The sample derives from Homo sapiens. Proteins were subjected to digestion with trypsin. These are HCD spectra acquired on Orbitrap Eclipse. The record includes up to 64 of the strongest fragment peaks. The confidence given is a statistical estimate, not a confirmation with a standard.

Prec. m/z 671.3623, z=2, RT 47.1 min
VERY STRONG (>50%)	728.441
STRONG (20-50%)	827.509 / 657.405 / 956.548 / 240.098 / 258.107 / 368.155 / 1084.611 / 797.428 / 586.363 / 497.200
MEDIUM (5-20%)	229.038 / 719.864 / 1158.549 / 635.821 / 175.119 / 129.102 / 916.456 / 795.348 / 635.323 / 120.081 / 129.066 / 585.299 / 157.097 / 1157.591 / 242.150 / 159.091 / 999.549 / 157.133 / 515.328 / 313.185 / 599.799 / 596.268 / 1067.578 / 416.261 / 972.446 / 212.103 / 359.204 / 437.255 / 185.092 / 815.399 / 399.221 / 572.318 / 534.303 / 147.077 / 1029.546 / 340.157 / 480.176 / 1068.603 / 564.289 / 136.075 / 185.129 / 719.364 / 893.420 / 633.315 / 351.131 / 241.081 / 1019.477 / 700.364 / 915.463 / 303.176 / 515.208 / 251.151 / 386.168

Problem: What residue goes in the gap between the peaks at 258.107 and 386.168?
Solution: The difference is 128.061, which corresponds to glutamine (Q), residue mass 128.059.

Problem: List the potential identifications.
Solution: EQQEVAAAVIQR
P(correct): 0.90

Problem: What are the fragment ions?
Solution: 175.12 y1, 303.18 y2, 416.26 y3, 515.33 y4, 586.36 y5, 657.41 y6, 728.44 y7, 827.51 y8, 956.55 y9, 1084.61 y10, 258.11 b2, 386.17 b3, 515.21 b4, 1067.58 y10-NH3, 534.30 y10-NH3++, 240.10 b2-H2O, 241.08 b2-NH3, 368.16 b3-H2O, 497.20 b4-H2O, 596.27 b5-H2O, 242.15 internal IQ, 313.19 internal VAAA

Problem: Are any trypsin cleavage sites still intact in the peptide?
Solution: It has none.

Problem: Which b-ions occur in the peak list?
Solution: b2, b3 and b4.